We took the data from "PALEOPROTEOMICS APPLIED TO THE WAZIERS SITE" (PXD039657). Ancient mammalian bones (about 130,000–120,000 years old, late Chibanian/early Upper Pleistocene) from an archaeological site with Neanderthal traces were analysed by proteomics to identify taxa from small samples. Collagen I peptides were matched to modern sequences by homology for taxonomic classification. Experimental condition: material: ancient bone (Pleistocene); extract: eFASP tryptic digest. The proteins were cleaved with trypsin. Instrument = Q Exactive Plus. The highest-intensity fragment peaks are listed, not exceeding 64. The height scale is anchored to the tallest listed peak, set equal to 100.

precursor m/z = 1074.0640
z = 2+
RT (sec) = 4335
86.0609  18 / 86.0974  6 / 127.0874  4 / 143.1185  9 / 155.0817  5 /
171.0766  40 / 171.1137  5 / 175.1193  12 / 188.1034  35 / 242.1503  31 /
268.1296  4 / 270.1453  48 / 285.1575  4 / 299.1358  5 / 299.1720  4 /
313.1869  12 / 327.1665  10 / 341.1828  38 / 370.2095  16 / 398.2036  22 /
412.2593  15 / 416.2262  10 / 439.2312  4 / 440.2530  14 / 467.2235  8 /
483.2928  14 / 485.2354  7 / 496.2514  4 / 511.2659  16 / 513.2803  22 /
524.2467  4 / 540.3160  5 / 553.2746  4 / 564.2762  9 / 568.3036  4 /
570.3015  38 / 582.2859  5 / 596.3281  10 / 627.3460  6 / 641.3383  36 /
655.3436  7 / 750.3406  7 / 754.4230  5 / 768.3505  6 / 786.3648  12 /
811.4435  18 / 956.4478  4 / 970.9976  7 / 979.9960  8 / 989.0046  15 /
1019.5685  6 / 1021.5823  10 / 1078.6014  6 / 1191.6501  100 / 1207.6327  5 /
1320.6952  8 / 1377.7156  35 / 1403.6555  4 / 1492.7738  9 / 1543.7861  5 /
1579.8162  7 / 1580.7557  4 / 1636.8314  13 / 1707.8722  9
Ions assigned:
L/I immonium 86.0974
a(2) 143.1185
b(2) 171.1137
y(1) 175.1193
int GIA 242.1503
int GPP[Oxidation] 268.1296
int P[Oxidation]GV 270.1453
int GVAG 285.1575
int GIAG 299.1720
a(4) 313.1869
b(4) 341.1828
int P[Oxidation]GVAG 398.2036
a(5) 412.2593
y(4) 416.2262
b(5) 440.2530
int P[Oxidation]GVAGS 485.2354
y(5)-NH3 496.2514
y(5) 513.2803
a(7) 540.3160
y(6)-NH3 553.2746
b(7) 568.3036
y(6) 570.3015
a(8) 627.3460
y(7) 641.3383
b(8) 655.3436
b(10) 811.4435
y(22)-H2O^2 979.9960
y(22)^2 989.0046
y(13) 1207.6327
y(16) 1492.7738
y(17) 1579.8162
y(18) 1636.8314
y(19) 1707.8722
Sequence: GLP[Oxidation]GVAGSVGEP[Oxidation]GP[Oxidation]LGIAGPP[Oxidation]GAR - fair, 70%